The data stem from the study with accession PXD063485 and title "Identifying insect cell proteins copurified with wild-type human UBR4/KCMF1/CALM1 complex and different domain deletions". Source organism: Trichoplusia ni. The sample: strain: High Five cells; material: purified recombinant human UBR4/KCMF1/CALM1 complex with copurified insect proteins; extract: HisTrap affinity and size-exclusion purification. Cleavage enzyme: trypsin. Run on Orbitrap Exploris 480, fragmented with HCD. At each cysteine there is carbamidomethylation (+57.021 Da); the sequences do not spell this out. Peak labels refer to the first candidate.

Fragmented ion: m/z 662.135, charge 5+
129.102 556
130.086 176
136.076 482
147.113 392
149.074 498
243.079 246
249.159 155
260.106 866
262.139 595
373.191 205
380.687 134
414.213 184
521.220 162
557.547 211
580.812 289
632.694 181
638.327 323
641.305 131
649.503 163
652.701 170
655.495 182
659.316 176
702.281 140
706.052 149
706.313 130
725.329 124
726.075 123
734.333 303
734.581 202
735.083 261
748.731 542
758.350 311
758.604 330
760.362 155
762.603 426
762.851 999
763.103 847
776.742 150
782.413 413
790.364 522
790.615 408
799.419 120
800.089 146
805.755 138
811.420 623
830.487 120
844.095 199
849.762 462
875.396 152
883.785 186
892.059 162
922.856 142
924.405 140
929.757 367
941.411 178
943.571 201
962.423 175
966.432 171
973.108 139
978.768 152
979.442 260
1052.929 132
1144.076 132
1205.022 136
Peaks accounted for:
- 147.113: y1
- 580.812: y10++
- 638.327: y11++
- 748.731: y19+++
- 782.413: y20+++
- 811.420: y21+++
- 849.762: y22+++
- 414.213: b3
- 659.316: b6
- 760.362: b7
- 380.687: b7++
- 875.396: b8
- 962.423: b9
- 129.102: y1-H2O
- 130.086: y1-NH3
- 641.305: b6-H2O
- 249.159: a2
- 136.076: imm(Y)
Likeliest peptide: YLHSSATDSTEQLRLTLDDHIRQTYGSAK, probability 0.90
Chemical formula: C141H224N42O50; Bond coverage: 9 of 28; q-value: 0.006; Species: Trichoplusia ni